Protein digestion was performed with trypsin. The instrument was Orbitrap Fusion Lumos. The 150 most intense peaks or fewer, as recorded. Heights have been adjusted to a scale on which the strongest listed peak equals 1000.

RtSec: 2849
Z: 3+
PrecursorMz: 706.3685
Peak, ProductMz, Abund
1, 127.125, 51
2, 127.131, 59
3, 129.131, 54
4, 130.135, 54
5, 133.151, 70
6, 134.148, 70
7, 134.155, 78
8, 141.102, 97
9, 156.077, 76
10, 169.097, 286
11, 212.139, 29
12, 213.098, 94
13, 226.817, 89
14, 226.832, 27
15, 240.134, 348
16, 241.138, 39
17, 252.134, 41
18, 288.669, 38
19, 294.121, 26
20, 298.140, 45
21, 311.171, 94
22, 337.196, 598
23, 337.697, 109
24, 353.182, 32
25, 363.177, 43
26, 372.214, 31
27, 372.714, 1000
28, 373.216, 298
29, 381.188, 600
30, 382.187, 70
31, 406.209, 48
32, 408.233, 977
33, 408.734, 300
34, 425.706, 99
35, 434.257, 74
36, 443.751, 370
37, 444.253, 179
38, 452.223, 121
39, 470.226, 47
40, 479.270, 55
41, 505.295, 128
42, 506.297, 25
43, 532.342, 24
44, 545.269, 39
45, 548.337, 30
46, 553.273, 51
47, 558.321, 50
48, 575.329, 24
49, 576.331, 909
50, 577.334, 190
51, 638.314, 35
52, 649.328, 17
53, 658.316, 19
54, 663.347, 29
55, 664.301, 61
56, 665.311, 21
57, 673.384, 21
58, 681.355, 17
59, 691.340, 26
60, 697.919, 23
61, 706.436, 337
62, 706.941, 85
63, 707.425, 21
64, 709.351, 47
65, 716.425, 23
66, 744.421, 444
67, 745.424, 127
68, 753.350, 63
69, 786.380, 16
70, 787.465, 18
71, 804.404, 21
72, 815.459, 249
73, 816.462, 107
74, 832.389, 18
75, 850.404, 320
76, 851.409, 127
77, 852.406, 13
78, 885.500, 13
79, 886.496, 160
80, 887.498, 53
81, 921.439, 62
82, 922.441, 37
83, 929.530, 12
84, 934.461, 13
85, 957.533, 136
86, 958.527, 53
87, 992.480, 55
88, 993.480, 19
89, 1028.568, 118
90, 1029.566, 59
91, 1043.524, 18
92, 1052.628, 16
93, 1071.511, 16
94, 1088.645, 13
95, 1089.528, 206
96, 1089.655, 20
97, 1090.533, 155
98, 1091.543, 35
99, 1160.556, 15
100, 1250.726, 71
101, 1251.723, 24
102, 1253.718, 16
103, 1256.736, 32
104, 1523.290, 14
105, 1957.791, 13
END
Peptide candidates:
1. (tmtpro)-EAAPAAAAAPAAPAT(fo)TAPAGH: 85%
Molecular formula: C86[13C]7H146N24[15N]2O30
Monoisotopic mass: 2116.0874 Da
Explained intensity: 56%
Bonds covered: 18 of 20
From protein: Uncharacterized protein (Bd2577, Q6MK36)
Location: 53-73
Species: Bdellovibrio bacteriovorus
Neutral mass: 2116.084 Da
Annotated peaks: 127.125 (tag reporter), 127.131 (tag reporter), 129.131 (tag reporter), 130.135 (tag reporter), 133.151 (tag reporter), 134.148 (tag reporter), 134.155 (tag reporter), 141.102 (internal AP-28), 156.077 (y1), 169.097 (internal AP), 213.098 (y2), 240.134 (internal AAP), 241.138 (internal AAP isotope), 298.140 (internal PAT(fo)), 311.171 (internal AAPA), 363.177 (y4-18), 381.188 (y4), 382.187 (y4 isotope), 425.706 (y9^2+), 434.257 (b1), 452.223 (y5), 470.226 (internal PAT(fo)TA), 505.295 (b2), 506.297 (b2 isotope), 545.269 (y12^2+), 548.337 (a3), 553.273 (y6), 558.321 (b3-18), 576.331 (b3), 577.334 (b3 isotope), 664.301 (y7-18), 673.384 (b4), 716.425 (a5), 744.421 (b5), 745.424 (b5 isotope), 753.350 (y8), 787.465 (a6), 815.459 (b6), 816.462 (b6 isotope), 832.389 (y9-18), 850.404 (y9), 851.409 (y9 isotope), 852.406 (y9 2nd isotope), 886.496 (b7), 887.498 (b7 isotope), 921.439 (y10), 922.441 (y10 isotope), 957.533 (b8), 992.480 (y11), 993.480 (y11 isotope), 1028.568 (b9), 1029.566 (b9 isotope), 1071.511 (y12-18), 1089.528 (y12), 1090.533 (y12 isotope), 1091.543 (y12 2nd isotope)